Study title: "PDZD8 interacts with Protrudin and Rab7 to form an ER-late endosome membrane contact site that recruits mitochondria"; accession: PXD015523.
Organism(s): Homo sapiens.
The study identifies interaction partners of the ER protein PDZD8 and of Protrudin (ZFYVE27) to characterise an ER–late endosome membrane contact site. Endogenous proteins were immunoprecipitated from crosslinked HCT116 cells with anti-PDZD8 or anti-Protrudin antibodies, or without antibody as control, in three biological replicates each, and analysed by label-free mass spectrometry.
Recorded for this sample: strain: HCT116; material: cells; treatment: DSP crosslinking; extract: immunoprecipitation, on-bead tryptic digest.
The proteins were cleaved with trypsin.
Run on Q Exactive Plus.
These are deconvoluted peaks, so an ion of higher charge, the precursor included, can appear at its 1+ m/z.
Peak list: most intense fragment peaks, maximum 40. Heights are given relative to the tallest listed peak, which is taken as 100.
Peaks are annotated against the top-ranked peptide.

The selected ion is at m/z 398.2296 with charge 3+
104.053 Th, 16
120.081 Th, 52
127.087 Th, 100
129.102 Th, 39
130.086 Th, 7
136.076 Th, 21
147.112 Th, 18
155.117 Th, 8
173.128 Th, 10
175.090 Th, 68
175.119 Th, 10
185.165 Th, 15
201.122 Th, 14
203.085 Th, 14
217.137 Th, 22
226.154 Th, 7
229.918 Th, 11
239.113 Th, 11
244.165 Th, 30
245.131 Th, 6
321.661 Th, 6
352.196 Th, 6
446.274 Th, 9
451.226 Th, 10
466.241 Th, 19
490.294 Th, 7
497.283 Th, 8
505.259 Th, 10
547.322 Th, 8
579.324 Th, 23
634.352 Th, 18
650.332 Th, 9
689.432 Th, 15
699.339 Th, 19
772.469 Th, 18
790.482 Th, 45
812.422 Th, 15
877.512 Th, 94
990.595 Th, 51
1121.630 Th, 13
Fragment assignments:
147.11  y1 +K
244.17  y2 +P
689.43  y6
790.48  y7 +T
877.51  y8 +S
990.60  y9 +L
1121.63  y10 +M
203.09  b2 +AM
129.10  y1-H2O
130.09  y1-NH3
226.15  y2-H2O
772.47  y7-H2O
175.09  a2
173.13  int(LS-CO)
201.12  int(LS)
217.14  int(ML-CO)
245.13  int(ML)
446.27  int(GFKI)
104.05  imm. M
120.08  imm. F
Candidates:
1) AMLSTGFKIPK - secure
Mods: none
Molecular formula: C55H93N13O14S
Mass error: -1.3 ppm
Intensity explained: 62%
Bond coverage: 7 of 10
Taxon: Homo sapiens